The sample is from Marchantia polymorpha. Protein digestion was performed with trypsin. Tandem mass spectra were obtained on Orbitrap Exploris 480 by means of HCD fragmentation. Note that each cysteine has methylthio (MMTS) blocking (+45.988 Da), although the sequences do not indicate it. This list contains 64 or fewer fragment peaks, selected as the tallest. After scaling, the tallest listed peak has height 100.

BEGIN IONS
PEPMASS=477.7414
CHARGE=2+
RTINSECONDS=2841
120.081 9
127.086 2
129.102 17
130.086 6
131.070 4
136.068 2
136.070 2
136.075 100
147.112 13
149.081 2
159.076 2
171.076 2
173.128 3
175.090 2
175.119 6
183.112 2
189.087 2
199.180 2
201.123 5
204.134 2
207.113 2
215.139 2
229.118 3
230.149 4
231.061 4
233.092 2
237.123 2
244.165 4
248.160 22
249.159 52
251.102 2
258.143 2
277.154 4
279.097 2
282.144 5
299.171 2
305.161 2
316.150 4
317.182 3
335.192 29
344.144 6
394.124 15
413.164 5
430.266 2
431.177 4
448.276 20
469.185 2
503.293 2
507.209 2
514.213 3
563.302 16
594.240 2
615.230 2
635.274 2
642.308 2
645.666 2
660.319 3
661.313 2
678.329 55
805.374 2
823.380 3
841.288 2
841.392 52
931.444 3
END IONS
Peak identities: y1 (147.112); y2 (248.160); y3 (335.192); y4 (448.276); y5 (563.302); y6 (678.329); y7 (841.392); b2 (277.154); b4 (507.209); y1-H2O (129.102); y1-NH3 (130.086); y2-H2O (230.149); y3-H2O (317.182); y4-H2O (430.266); y6-H2O (660.319); y7-H2O (823.380); a2 (249.159); internal ST-H2O (171.076); internal LS-CO (173.128); internal LS-H2O (183.112); internal ST (189.087); internal LS (201.123); internal DL (229.118); internal DD (231.061); internal YD-CO (251.102); internal YD (279.097); internal DLS (316.150); internal DDL (344.144); internal YDD (394.124); internal DDLS (431.177); imm(Y) (136.075)
Best candidate: LYDDLSTK (prob. 99%)
Modifications: none
Elemental formula: C42H67N9O16
Calculated monoisotopic mass: 953.4706 Da
Precursor mass error: -2.4 ppm
Share of listed intensity explained: 85%
Backbone bonds with an ion: 7 of 7
Stretches of unproven order: none